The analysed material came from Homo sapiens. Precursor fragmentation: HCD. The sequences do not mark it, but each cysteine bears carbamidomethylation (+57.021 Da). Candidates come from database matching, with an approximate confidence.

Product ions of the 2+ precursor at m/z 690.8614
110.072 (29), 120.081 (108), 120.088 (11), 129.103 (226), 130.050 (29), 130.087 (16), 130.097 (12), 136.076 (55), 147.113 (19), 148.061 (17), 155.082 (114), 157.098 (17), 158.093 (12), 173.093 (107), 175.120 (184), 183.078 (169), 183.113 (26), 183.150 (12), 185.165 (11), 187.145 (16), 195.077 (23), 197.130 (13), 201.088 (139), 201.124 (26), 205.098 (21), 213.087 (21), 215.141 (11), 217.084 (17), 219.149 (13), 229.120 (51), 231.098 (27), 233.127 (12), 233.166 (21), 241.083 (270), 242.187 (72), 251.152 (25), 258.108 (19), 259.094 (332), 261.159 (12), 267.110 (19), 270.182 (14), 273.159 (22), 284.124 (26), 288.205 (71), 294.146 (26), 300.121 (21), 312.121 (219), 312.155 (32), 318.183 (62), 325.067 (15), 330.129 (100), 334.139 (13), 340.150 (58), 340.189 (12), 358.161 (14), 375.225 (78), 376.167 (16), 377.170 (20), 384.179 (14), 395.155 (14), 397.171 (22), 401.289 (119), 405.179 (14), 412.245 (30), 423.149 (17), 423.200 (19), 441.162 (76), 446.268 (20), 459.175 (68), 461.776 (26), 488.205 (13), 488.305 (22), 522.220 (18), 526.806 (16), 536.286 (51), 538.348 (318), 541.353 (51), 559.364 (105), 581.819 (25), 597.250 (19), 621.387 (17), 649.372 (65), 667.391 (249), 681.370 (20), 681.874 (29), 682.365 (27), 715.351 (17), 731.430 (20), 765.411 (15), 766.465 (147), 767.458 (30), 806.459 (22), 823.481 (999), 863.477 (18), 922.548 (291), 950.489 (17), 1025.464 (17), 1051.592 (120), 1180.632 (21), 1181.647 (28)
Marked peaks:
* 110.072 = H immonium
* 129.103 = internal VG-CO
* 157.098 = internal VG
* 158.093 = y1-NH3+
* 173.093 = a2+
* 175.120 = y1+
* 183.078 = b2-H2O+
* 201.088 = b2+
* 201.124 = internal EV-CO
* 229.120 = internal EV
* 231.098 = internal EE-CO
* 241.083 = internal EE-H2O
* 251.152 = internal HL
* 259.094 = internal EE
* 267.110 = internal EH
* 288.205 = y2+
* 312.121 = b3-H2O+
* 330.129 = b3+
* 340.150 = internal EEV-H2O
* 358.161 = internal EEV
* 401.289 = y3+
* 412.245 = y7++
* 423.200 = internal GVEH
* 441.162 = b4-H2O+
* 459.175 = b4+
* 461.776 = y8++
* 538.348 = y4+
* 581.819 = y10-H2O++
* 597.250 = b6-H2O+
* 667.391 = y5+
* 766.465 = y6+
* 806.459 = y7-NH3+
* 823.481 = y7+
* 922.548 = y8+
* 1051.592 = y9+
* 1180.632 = y10+
Possible sequences:
1. EAEEVGVEHLLR (0.99)
PTMs: none; Theoretical neutral mass: 1379.7045 Da; Precursor error: +2.7 ppm; Share of listed intensity explained: 73%; Bond coverage: 10 of 11; Neutral mass: 1379.708 Da